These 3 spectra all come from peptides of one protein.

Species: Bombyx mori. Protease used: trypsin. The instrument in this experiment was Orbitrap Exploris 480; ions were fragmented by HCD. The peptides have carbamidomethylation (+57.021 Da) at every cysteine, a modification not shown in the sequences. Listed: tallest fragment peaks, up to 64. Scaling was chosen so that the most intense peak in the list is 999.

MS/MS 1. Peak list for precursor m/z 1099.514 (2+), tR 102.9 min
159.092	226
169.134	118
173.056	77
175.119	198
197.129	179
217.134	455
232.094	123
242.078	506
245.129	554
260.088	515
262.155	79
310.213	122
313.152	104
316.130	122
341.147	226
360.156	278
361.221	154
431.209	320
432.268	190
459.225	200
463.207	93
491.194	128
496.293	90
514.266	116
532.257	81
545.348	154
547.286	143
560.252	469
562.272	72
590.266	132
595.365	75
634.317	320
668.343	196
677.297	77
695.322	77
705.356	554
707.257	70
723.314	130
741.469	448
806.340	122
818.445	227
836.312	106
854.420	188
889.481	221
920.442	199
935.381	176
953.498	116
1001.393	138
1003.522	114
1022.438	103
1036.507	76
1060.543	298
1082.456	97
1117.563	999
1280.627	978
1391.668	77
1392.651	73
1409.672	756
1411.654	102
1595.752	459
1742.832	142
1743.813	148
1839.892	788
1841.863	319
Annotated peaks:
  175.119 y1
  361.221 y3
  547.286 y5
  634.317 y6
  705.356 y7
  818.445 y8
  889.481 y9
  1003.522 y10
  1060.543 y11
  1117.563 y12
  1280.627 y13
  1409.672 y14
  1595.752 y15
  1742.832 y16
  920.442 y17++
  173.056 b2
  260.088 b3
  1391.668 y14-H2O
  1392.651 y14-NH3
  242.078 b3-H2O
  341.147 b4-H2O
  232.094 a3
  169.134 VP-CO internal
  197.129 VP internal
  217.134 PF-CO internal
  245.129 PF internal
  316.130 WE internal
  431.209 PFW internal
  560.252 PFWE internal
  723.314 PFWEY internal
  159.092 immonium W
Peptide call: DGSVPFWEYGGNAIASGESVR
Conf.: 0.99

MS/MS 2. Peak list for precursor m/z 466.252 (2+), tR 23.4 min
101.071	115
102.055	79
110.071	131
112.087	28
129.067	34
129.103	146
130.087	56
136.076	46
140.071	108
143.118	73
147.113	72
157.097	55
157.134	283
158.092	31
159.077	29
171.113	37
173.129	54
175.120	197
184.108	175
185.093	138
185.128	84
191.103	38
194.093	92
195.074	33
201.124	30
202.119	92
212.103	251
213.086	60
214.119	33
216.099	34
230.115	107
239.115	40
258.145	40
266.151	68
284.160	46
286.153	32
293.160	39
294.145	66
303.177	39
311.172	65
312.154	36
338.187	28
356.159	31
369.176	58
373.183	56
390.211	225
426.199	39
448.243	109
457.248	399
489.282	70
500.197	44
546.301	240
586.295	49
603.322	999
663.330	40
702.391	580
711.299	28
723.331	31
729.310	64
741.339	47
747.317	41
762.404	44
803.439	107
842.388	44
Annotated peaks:
  175.120 y1
  303.177 y2
  390.211 y3
  489.282 y4
  546.301 y5
  603.322 y6
  702.391 y7
  803.439 y8
  230.115 b2
  158.092 y1-NH3
  286.153 y2-NH3
  373.183 y3-NH3
  586.295 y6-NH3
  293.160 y6-H2O++
  212.103 b2-H2O
  213.086 b2-NH3
  311.172 b3-H2O
  312.154 b3-NH3
  369.176 b4-NH3
  426.199 b5-NH3
  101.071 a1
  202.119 a2
  457.248 precursor-H2O++
  129.103 VG-CO internal
  157.097 VG internal
  173.129 TV-CO internal
  201.124 TV internal
  214.119 VGG internal
  216.099 SQ internal
  258.145 TVG internal
  112.087 immonium R-NH3
Peptide call: QTVGGVSQR
Conf.: 0.99

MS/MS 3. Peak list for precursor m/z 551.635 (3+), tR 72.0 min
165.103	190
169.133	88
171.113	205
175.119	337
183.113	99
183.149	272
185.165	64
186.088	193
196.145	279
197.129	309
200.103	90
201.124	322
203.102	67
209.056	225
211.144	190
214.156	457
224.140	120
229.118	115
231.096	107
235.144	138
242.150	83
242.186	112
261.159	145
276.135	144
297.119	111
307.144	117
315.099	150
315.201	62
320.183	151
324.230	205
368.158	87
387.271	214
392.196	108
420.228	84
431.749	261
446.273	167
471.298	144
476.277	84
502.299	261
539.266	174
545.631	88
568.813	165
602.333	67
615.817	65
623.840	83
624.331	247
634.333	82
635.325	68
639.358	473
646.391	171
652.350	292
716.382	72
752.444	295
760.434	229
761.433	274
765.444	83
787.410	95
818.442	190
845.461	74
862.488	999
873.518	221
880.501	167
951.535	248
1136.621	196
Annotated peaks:
  175.119 y1
  387.271 y3
  502.299 y4
  639.358 y5
  320.183 y5++
  752.444 y6
  880.501 y7
  951.535 y8
  476.277 y8++
  1136.621 y10
  568.813 y10++
  242.150 b2
  862.488 y7-H2O
  431.749 y7-H2O++
  623.840 y11-H2O++
  624.331 y11-NH3++
  224.140 b2-H2O
  214.156 a2
  545.631 precursor-H2O+++
  186.088 QG internal
  200.103 QA internal
  261.159 IF internal
  276.135 FQ internal
Peptide call: QIFQGQAQIHDVLR
Conf.: 0.99

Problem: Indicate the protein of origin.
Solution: L-type lectin-like domain-containing protein (A0A8R2R1W2).

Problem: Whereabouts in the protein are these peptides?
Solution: DGSVPFWEYGGNAIASGESVR (45-65), QIFQGQAQIHDVLR (318-331), QTVGGVSQR (445-453).

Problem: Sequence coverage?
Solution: In residues: 44 of 505, or 9%.